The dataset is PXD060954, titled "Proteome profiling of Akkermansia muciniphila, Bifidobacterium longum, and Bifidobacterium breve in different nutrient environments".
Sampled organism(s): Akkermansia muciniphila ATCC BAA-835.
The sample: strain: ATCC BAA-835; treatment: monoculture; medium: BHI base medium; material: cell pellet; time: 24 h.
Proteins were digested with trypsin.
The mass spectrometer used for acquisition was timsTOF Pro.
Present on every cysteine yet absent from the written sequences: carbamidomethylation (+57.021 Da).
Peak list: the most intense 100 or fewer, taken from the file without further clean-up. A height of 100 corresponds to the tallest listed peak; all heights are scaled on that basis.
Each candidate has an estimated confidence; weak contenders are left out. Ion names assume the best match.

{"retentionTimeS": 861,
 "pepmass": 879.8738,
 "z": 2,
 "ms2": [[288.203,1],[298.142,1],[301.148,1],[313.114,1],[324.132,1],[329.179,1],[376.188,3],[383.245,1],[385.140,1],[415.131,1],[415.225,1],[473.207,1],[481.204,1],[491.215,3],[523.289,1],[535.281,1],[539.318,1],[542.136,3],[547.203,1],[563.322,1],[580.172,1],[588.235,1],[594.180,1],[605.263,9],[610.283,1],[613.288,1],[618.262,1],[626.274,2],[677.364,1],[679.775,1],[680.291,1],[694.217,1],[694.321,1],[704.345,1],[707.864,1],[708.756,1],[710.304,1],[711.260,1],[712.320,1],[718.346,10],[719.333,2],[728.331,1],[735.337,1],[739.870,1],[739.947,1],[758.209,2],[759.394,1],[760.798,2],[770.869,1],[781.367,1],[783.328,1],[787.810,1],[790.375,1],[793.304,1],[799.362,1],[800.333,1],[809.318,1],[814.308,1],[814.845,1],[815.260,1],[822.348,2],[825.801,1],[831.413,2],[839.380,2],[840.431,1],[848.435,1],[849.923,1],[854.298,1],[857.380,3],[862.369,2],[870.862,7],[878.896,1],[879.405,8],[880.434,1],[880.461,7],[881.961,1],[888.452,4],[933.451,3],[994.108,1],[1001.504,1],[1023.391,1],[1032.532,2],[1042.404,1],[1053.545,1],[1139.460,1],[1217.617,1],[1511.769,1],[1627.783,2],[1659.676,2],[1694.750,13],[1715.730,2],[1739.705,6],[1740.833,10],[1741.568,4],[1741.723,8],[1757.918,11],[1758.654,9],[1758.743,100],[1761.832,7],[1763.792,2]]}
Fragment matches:
376.188 → y3
473.207 → y4-H2O
491.215 → y4
542.136 → b4
588.235 → y5-NH3
605.263 → y5
694.217 → b6-CH4SO
718.346 → y6
758.209 → b6
831.413 → y7
870.862 → precursor-H2O 2+
888.452 → y8
1023.391 → b9-H2O
1217.617 → y11
1758.743 → precursor
Best candidate: CM(ox)SM(ox)SELGIINDSNR - 0.99
PTMs: oxidation on M2 and oxidation on M4; Chemical formula: C67H115N21O28S3; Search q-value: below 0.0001; Protein: Phosphoglucomutase/phosphomannomutase alpha/beta/alpha domain I (Amuc_0155, B2ULV5); Residues: 383-397; Protein's organism: Akkermansia muciniphila; Residues the ladder does not order: C1-M4, S5-E6, S13-R15